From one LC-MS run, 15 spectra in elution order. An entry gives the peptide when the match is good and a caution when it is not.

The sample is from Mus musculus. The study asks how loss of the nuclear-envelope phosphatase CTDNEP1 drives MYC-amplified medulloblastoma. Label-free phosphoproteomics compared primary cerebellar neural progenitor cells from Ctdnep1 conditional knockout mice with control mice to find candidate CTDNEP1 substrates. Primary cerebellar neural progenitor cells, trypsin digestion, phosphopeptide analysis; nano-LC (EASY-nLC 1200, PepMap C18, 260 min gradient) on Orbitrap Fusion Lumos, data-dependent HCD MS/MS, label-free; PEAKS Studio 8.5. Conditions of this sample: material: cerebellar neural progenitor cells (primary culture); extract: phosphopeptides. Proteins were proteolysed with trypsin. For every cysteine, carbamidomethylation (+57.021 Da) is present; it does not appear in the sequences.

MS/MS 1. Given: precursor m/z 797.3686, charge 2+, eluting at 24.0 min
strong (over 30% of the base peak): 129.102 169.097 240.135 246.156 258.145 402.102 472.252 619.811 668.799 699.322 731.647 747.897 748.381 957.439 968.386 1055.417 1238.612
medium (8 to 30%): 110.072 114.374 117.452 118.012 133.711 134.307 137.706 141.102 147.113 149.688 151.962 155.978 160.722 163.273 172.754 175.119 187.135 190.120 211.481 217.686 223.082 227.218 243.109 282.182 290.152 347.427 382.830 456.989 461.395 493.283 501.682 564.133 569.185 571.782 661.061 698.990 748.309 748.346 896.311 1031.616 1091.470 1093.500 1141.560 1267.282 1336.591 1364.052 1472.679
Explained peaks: y1+ = 175.119; y2+ = 246.156; y4+ = 472.252; y8+ = 968.386; y9+ = 1055.417; y12+ = 1336.591; y12++ = 668.799; b2+ = 258.145; y9-H3PO4+ = 957.439; y11-H3PO4+ = 1141.560; y12-H3PO4+ = 1238.612; y12-H3PO4++ = 619.811; b2-H2O+ = 240.135; precursor-H3PO4++ = 748.381; internal PAI = 282.182
Rank 1: KEPAISSQNS[Phospho]PEAR [probable]
Formula: C62H105N20O27P; Calculated mass: 1592.7196 Da

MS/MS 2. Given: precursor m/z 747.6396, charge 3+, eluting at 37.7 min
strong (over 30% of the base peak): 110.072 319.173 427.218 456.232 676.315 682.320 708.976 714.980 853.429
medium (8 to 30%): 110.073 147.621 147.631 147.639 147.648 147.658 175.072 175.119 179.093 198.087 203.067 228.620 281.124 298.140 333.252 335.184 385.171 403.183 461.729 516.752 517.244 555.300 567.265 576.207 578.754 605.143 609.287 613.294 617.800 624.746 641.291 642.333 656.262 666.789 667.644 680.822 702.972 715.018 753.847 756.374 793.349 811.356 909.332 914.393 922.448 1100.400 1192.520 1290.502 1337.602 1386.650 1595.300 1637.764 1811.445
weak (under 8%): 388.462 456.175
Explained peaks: y1+ = 175.119; y3+ = 319.173; y4+ = 456.232; y4++ = 228.620; y5+ = 555.300; y6+ = 642.333; y7+ = 756.374; y8+ = 853.429; y8++ = 427.218; y12++ = 666.789; b2+ = 203.067; b4+ = 403.183; b6+ = 641.291; b8+ = 909.332; y9-H3PO4+ = 922.448; y9-H3PO4++ = 461.729; y12-H3PO4++ = 617.800; y17-H3PO4++ = 914.393; b3-H2O+ = 298.140; b4-H2O+ = 385.171; b8-H3PO4+ = 811.356; b12-H3PO4+ = 1290.502; a2+ = 175.072; a6+ = 613.294; precursor-H3PO4+++ = 714.980; imm. H = 110.072
Rank 1: DSLSTHTS[Phospho]PSQS[Phospho]PNSVHGSR [likely]; or DSLSTHT[Phospho]SPSQS[Phospho]PNSVHGSR [unlikely]
The doubt is over which residue is modified.

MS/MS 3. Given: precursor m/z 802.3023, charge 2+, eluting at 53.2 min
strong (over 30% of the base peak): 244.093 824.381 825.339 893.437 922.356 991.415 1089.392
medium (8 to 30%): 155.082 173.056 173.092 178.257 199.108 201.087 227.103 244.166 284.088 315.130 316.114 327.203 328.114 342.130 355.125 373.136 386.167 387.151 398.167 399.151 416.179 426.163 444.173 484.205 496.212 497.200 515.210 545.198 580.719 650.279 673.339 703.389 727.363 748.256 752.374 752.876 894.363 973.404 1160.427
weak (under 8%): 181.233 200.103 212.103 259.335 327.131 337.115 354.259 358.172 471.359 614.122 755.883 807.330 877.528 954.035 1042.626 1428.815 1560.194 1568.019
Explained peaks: y2+ = 244.166; y7+ = 825.339; y9+ = 1089.392; y9++ = 545.198; y10+ = 1160.427; y10++ = 580.719; b2+ = 201.087; b3+ = 316.114; b4+ = 373.136; b5+ = 444.173; b6+ = 515.210; y3-H3PO4+ = 327.203; y7-H3PO4+ = 727.363; y7-H2O+ = 807.330; y8-H3PO4+ = 894.363; y9-H3PO4+ = 991.415; y9-H3PO4++ = 496.212; b4-H2O+ = 355.125; b5-H2O+ = 426.163; b6-H2O+ = 497.200; a2+ = 173.092; a5+ = 416.179; internal DG = 173.056; internal GAA = 200.103; internal DGA = 244.093; internal DGAA = 315.130
Rank 1: AEDGAAPS[Phospho]PSSET[Phospho]PK [probable]
Formula: C59H96N16O32P2; Calculated mass: 1602.5852 Da

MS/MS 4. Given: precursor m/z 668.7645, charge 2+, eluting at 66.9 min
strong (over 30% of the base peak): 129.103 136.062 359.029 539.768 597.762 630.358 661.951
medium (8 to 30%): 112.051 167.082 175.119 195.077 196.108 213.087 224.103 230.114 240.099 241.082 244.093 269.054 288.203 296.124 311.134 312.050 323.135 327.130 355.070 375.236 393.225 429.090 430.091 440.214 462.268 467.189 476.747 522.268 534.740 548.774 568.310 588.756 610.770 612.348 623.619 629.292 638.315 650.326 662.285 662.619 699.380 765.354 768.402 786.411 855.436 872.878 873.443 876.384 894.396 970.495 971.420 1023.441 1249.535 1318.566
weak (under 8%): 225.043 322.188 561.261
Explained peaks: y1+ = 175.119; y3+ = 375.236; y4+ = 462.268; y6+ = 630.358; y9+ = 971.420; y10++ = 534.740; b2+ = 269.054; y6-H2O+ = 612.348; y7-H3PO4+ = 699.380; y8-H3PO4+ = 786.411; y9-H3PO4+ = 873.443; y10-H3PO4+ = 970.495
Rank 1: TS[Phospho]PSSS[Phospho]PASLSR [probable]; or T[Phospho]SPSSS[Phospho]PASLSR [unlikely]
The doubt is over which residue is modified.
Formula: C47H83N15O26P2; Calculated mass: 1335.5109 Da

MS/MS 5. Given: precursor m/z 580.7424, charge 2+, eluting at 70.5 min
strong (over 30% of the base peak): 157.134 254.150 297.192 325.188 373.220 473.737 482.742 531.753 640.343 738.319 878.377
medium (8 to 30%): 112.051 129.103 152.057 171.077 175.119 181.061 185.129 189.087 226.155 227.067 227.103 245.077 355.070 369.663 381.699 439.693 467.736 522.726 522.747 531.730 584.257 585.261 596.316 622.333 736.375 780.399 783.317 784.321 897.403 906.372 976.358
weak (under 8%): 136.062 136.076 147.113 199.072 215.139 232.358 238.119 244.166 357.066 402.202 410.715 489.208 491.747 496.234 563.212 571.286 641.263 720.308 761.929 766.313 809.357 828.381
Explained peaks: y1+ = 175.119; y3+ = 373.220; y5+ = 641.263; y6+ = 738.319; y6++ = 369.663; y7+ = 809.357; y8+ = 976.358; b2+ = 185.129; y6-H3PO4+ = 640.343; y6-H2O+ = 720.308; y8-H3PO4+ = 878.377; y8-H3PO4++ = 439.693; y9-H3PO4++ = 496.234; b3-H3PO4+ = 254.150; b4-H3PO4+ = 325.188; a2+ = 157.134; precursor-H3PO4++ = 531.753
Rank 1: AIS[Phospho]APTS[Phospho]PTR [probable]
Formula: C42H75N13O21P2; Calculated mass: 1159.4676 Da

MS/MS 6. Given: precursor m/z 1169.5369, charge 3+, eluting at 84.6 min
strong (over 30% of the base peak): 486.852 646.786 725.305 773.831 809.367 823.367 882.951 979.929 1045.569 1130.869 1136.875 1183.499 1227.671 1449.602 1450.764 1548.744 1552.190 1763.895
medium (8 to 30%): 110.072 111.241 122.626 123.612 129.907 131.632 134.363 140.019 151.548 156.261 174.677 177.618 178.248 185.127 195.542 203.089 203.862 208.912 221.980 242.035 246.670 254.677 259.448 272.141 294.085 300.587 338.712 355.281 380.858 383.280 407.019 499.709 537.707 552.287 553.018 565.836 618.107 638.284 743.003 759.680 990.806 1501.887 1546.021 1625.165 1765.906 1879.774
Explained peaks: y13+ = 1227.671; y16+ = 1548.744; b12+ = 1183.499; b14+ = 1449.602; b14++ = 725.305; b15++ = 773.831; b16++ = 823.367; b19++ = 979.929; y16-H3PO4+ = 1450.764; y19-H3PO4+ = 1763.895; precursor-H3PO4+++ = 1136.875; imm. H = 110.072
Rank 1: SRPPEQDGSGGDHEPVPSEPGS[Phospho]PTTTVAATAAAPR [possible]

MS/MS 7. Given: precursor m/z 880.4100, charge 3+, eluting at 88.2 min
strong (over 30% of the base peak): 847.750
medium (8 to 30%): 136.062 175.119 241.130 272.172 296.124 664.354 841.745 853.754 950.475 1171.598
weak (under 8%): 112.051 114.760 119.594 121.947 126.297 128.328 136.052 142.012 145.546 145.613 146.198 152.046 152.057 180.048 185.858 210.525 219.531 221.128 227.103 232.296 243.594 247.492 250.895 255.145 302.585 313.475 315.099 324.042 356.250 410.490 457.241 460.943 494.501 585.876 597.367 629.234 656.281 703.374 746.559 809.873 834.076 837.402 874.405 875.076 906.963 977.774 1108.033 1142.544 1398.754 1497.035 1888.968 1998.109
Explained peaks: y1+ = 175.119; y7+ = 703.374; y11+ = 1171.598; y12++ = 664.354; y17++ = 906.963; y18++ = 950.475; y20++ = 1108.033; y4-NH3+ = 457.241; y21-H3PO4++ = 1142.544; b2-NH3+ = 241.130; precursor-H3PO4+++ = 847.750; precursor-H2O+++ = 874.405; internal PE = 227.103
Rank 1: TRS[Phospho]WESSSPVDRPELEAASPTTR [probable]
Formula: C107H172N33O43P; Calculated mass: 2638.2024 Da

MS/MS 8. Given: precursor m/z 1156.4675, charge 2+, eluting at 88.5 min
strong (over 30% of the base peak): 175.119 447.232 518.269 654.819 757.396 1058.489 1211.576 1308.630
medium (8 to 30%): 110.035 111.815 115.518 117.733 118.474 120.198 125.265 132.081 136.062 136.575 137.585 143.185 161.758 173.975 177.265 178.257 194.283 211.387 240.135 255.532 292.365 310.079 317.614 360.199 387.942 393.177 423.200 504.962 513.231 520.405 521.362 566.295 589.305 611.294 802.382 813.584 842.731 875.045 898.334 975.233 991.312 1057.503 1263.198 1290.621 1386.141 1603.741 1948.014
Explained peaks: y1+ = 175.119; y3+ = 360.199; y4+ = 447.232; y5+ = 518.269; y6+ = 589.305; y8+ = 757.396; y11+ = 1057.503; y13+ = 1211.576; y14+ = 1308.630; y14++ = 654.819; y14-H2O+ = 1290.621; y17-H3PO4+ = 1603.741; y17-H3PO4++ = 802.382; b3-H2O+ = 240.135; b6-H3PO4+ = 513.231; internal PPGGN = 423.200
Rank 1: ASVAS[Phospho]DPES[Phospho]PPGGNEPAAASGQR [possible]; or AS[Phospho]VASDPES[Phospho]PPGGNEPAAASGQR [possible]
The doubt is over which residue is modified.

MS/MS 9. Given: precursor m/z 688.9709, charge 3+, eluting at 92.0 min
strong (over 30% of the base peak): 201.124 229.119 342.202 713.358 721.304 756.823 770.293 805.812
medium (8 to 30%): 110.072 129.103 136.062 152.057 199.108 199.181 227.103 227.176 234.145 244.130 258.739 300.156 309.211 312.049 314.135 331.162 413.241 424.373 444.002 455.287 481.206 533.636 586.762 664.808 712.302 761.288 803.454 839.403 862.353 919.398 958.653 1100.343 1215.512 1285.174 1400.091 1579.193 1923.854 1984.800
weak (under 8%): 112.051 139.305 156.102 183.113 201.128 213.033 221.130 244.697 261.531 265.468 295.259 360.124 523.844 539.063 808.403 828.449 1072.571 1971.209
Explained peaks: y2+ = 234.145; y7+ = 713.358; y14++ = 770.293; y15++ = 805.812; y16++ = 862.353; b2+ = 229.119; b3+ = 342.202; b4+ = 455.287; y1-H2O+ = 129.103; y9-H3PO4+ = 839.403; y12-H3PO4+ = 1215.512; y14-H3PO4++ = 721.304; y14-H2O++ = 761.288; y15-H3PO4++ = 756.823; a2+ = 201.124; internal PE-CO = 199.108; internal II-CO = 199.181; internal PE = 227.103; internal II = 227.176; internal PES = 314.135; imm. H = 110.072
Rank 1: DIILAPESCEGS[Phospho]PSSAHSK [probable]
Formula: C82H134N23O35PS; Calculated mass: 2063.8871 Da

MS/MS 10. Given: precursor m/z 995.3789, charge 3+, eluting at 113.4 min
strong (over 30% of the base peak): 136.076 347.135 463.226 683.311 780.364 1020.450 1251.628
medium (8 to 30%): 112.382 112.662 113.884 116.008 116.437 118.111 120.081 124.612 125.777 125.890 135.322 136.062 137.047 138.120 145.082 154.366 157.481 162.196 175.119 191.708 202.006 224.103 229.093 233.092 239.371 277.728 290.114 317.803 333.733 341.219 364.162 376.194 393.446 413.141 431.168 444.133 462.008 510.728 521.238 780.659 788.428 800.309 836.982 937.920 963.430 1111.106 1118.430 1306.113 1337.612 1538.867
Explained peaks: y1+ = 175.119; y4+ = 376.194; y5+ = 463.226; y7+ = 683.311; y8+ = 780.364; y12+ = 1118.430; b4+ = 229.093; y11-H3PO4+ = 963.430; y12-H3PO4+ = 1020.450; y12-H3PO4++ = 510.728; b6-H2O+ = 431.168; imm. F = 120.081; imm. Y = 136.076
Rank 1: GGGGYGGSGDGYNGFGNDGGYGGGS[Phospho]PGYSGGSR [probable]
Formula: C120H163N38O51P; Calculated mass: 2983.1067 Da; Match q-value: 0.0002

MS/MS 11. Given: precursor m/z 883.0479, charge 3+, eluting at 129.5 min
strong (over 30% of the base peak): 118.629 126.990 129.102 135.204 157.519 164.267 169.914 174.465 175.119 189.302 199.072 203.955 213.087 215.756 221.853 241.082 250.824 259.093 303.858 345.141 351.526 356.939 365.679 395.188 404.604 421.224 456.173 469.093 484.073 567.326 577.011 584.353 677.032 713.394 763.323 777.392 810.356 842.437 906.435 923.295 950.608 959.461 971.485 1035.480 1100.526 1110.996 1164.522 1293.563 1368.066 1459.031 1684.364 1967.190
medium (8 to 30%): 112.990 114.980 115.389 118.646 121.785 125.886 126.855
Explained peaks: y1+ = 175.119; y3+ = 421.224; y6+ = 777.392; y7+ = 906.435; y8+ = 1035.480; y9+ = 1164.522; y10+ = 1293.563; b3+ = 345.141; y5-CH4SO+ = 584.353; y6-CH4SO+ = 713.394; y7-CH4SO+ = 842.437; y8-CH4SO+ = 971.485; y9-CH4SO+ = 1100.526; b2-H2O+ = 199.072; b4-H2O+ = 456.173; b8-H3PO4+ = 959.461
Rank 1: ESQEFLRS[Phospho]PEAEEEEEQVM[Oxidation]VR [likely]; or ES[Phospho]QEFLRSPEAEEEEEQVM[Oxidation]VR [unlikely]
The doubt is over which residue is modified.

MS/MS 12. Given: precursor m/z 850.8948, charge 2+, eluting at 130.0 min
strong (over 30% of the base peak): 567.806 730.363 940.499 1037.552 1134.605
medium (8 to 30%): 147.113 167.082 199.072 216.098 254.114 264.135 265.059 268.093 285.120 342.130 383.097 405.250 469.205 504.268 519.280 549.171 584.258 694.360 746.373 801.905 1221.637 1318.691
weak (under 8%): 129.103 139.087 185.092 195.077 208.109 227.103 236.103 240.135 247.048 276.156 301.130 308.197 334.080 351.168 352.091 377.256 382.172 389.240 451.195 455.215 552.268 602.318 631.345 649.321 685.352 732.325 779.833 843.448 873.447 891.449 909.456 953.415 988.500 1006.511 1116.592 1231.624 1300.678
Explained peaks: y1+ = 147.113; y2+ = 276.156; y3+ = 389.240; y4+ = 504.268; y6+ = 730.363; y7+ = 843.448; y8+ = 940.499; y9+ = 1037.552; y9++ = 519.280; y10+ = 1134.605; y10++ = 567.806; y11+ = 1221.637; y12+ = 1318.691; b2+ = 216.098; b3+ = 383.097; y1-H2O+ = 129.103; y10-H2O+ = 1116.592; y11-H2O++ = 602.318; y12-H2O+ = 1300.678; y13-H3PO4++ = 694.360; b2-NH3+ = 199.072; b3-H3PO4+ = 285.120; b4-H3PO4+ = 382.172; b5-H3PO4+ = 469.205; b5-H2O+ = 549.171; b9-H3PO4+ = 873.447; b9-H2O+ = 953.415; precursor-H3PO4++ = 801.905; internal PS-H2O = 167.082; internal PS = 185.092; internal PE = 227.103; internal S[Phospho]P-H2O = 247.048; internal S[Phospho]P = 265.059; internal PPL = 308.197; internal S[Phospho]PS-H2O = 334.080; internal PED = 342.130; internal S[Phospho]PS = 352.091; internal PPPL = 405.250; internal LPED = 455.215; internal PLPED = 552.268; internal PEDLE = 584.258; internal PPPLPE = 631.345; internal PPLPED = 649.321
Rank 1: SQS[Phospho]PSPPPLPEDLEK [confident]
Formula: C71H114N17O29P; Calculated mass: 1699.7706 Da; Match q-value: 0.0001

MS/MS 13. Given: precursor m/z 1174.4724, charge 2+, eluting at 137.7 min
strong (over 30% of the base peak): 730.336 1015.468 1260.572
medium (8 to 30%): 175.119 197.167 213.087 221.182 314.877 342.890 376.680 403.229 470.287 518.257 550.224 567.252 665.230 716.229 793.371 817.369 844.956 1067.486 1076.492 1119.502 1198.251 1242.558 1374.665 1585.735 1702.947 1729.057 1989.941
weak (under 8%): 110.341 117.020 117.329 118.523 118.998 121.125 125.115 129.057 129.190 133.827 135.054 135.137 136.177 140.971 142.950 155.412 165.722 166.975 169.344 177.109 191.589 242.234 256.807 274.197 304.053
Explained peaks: y1+ = 175.119; y3+ = 403.229; y4+ = 518.257; y6+ = 730.336; y7+ = 817.369; y9+ = 1015.468; y12+ = 1260.572; y15+ = 1585.735; y15++ = 793.371; y12-H2O+ = 1242.558; b6-H3PO4+ = 665.230; internal PD = 213.087
Rank 1: S[Phospho]LSNS[Phospho]NPDISGTPTSPDDEVR [unlikely]; or SLS[Phospho]NS[Phospho]NPDISGTPTSPDDEVR [unlikely]; or S[Phospho]LS[Phospho]NSNPDISGTPTSPDDEVR [unlikely]
The doubt is over which residue is modified.

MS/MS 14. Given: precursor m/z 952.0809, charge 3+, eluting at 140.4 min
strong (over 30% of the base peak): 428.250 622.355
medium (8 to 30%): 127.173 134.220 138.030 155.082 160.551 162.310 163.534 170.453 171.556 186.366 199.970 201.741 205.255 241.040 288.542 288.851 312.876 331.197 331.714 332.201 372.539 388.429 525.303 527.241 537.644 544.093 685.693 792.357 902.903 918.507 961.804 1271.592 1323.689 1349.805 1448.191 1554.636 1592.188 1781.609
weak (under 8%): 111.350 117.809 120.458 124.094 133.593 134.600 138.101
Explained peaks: y3+ = 331.197; y4+ = 428.250; y5+ = 525.303; y6+ = 622.355; y9+ = 918.507
Rank 1: FPVREDLS[Phospho]DVTDEDT[Phospho]GPAQPPPPSK [possible]; or FPVREDLS[Phospho]DVT[Phospho]DEDTGPAQPPPPSK [unlikely]; or FPVREDLSDVT[Phospho]DEDT[Phospho]GPAQPPPPSK [unlikely]
The doubt is over which residue is modified.

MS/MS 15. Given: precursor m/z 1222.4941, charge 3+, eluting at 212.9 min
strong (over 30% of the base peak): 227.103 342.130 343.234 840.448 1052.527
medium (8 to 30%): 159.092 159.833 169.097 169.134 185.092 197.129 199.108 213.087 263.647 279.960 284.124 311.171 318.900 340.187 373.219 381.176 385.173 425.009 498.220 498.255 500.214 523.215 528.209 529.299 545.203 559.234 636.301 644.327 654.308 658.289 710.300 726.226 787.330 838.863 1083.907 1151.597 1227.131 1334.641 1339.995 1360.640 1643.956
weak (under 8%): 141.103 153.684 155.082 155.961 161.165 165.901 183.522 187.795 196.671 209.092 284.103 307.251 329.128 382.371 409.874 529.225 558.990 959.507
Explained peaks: y3+ = 343.234; y5+ = 529.299; y6+ = 644.327; y8+ = 840.448; y10+ = 1052.527; y11+ = 1151.597; b4+ = 385.173; b5+ = 545.203; b6+ = 658.289; b7+ = 787.330; internal DPA = 284.124; internal PAC = 329.128; internal PED = 342.130; internal PVDAD = 498.220; internal PEDW = 528.209; imm. W = 159.092
Rank 1: TDPACLETGQDS[Phospho]EDDSGEPEDWVPDPVDADPVK [possible]; or TDPACLETGQDSEDDS[Phospho]GEPEDWVPDPVDADPVK [unlikely]; or TDPACLET[Phospho]GQDSEDDSGEPEDWVPDPVDADPVK [unlikely]
The doubt is over which residue is modified.